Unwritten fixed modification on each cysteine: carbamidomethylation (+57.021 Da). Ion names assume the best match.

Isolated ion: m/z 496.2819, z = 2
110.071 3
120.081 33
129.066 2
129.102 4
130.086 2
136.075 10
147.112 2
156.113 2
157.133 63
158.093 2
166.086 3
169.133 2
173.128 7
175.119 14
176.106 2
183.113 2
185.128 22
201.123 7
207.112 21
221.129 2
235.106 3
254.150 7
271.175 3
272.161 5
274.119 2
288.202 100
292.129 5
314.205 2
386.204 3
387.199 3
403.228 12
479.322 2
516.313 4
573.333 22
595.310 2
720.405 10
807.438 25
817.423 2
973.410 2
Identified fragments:
| m/z | ion |
|---|---|
| 175.119 | y1 |
| 288.202 | y2 |
| 403.228 | y3 |
| 516.313 | y4 |
| 573.333 | y5 |
| 720.405 | y6 |
| 807.438 | y7 |
| 185.128 | b2 |
| 272.161 | b3 |
| 158.093 | y1-NH3 |
| 271.175 | y2-NH3 |
| 386.204 | y3-NH3 |
| 254.150 | b3-H2O |
| 157.133 | a2 |
| 173.128 | LS-CO internal |
| 183.113 | LS-H2O internal |
| 201.123 | LS internal |
| 207.112 | SF-CO internal |
| 235.106 | SF internal |
| 274.119 | SFG-H2O internal |
| 292.129 | SFG internal |
| 120.081 | F immonium |
Match: ALSFGIN(deam)LR, probability 0.99
PTMs: deamidation on N7; Formula: C45H74N12O13; Matched intensity: 89%; Bond coverage: 7 of 8; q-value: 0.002; Order not shown by the fragments: A1-L2

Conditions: Proteins were digested with trypsin. How were the spectra acquired? On Q Exactive, using HCD.